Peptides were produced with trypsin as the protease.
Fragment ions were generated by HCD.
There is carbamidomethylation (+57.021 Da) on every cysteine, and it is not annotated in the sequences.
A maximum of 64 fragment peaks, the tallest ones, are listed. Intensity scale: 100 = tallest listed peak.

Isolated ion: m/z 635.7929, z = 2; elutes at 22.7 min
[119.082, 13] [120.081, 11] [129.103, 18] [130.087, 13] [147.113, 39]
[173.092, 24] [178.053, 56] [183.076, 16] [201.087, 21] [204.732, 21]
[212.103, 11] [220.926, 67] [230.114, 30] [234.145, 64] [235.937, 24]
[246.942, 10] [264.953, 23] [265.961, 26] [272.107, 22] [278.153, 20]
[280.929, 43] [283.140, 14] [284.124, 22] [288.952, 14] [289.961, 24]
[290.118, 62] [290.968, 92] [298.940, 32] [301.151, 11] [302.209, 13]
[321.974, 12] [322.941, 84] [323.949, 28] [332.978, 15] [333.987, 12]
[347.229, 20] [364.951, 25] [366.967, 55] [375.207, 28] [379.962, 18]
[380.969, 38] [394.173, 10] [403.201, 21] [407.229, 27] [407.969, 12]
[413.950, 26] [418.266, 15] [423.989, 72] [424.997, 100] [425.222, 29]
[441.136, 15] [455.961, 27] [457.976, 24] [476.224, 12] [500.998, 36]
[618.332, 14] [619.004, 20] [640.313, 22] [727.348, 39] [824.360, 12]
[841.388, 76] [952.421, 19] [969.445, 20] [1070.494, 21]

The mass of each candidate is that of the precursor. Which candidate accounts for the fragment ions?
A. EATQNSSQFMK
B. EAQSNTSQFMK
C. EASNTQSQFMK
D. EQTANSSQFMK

Pick A, EATQNSSQFMK. Ion matches (b and y): 9 for A, 6 for B, 6 for C and 6 for D.

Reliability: very high, 99%
Peak identities: 120.081 = imm F; 129.103 = y1-18; 130.087 = y1-17; 147.113 = y1; 173.092 = a2; 183.076 = b2-18; 201.087 = b2; 278.153 = y2; 283.140 = int(ATQ-18); 284.124 = b3-18; 301.151 = int(ATQ); 425.222 = y3; 476.224 = y8-18^2; 640.313 = y5; 727.348 = y6; 824.360 = y7-17; 841.388 = y7; 952.421 = y8-17; 969.445 = y8; 1070.494 = y9